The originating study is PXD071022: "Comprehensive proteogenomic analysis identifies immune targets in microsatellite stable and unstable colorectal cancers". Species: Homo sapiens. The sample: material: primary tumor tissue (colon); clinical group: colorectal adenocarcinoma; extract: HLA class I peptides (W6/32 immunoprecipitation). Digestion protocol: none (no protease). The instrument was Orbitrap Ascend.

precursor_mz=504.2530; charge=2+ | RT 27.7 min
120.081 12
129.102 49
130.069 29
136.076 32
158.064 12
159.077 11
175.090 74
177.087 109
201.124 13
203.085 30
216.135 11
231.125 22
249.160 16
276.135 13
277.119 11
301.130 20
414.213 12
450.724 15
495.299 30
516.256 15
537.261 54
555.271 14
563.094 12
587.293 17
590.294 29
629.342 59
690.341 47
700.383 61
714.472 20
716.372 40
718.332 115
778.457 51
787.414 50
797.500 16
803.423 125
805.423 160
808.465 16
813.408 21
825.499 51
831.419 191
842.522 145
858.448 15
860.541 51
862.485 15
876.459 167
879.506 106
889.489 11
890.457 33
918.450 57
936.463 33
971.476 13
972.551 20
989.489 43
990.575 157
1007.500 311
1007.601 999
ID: MASKHYLSA, 0.99
Elemental formula: C44H70N12O13S
Precursor error: +0.8 ppm
Intensity explained: 45%
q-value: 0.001
Source protein: Exocyst complex component 4 (EXOC4, Q96A65)
Residues whose order the peaks leave open: S3-K4
Peak assignments:
m/z 136.076: Y immonium
m/z 159.077: y2-H2O+
m/z 175.090: a2+
m/z 177.087: y2+
m/z 203.085: b2+
m/z 414.213: int. HYL
m/z 450.724: b8-H2O++
m/z 516.256: int. SKHY
m/z 537.261: b5-H2O+
m/z 555.271: b5+
m/z 590.294: y5+
m/z 690.341: a6+
m/z 700.383: y6-H2O+
m/z 718.332: b6+
m/z 787.414: y7-H2O+
m/z 803.423: a7+
m/z 805.423: y7+
m/z 813.408: b7-H2O+
m/z 831.419: b7+
m/z 858.448: y8-H2O+
m/z 876.459: y8+
m/z 890.457: a8+
m/z 918.450: b8+
m/z 1007.500: precursor+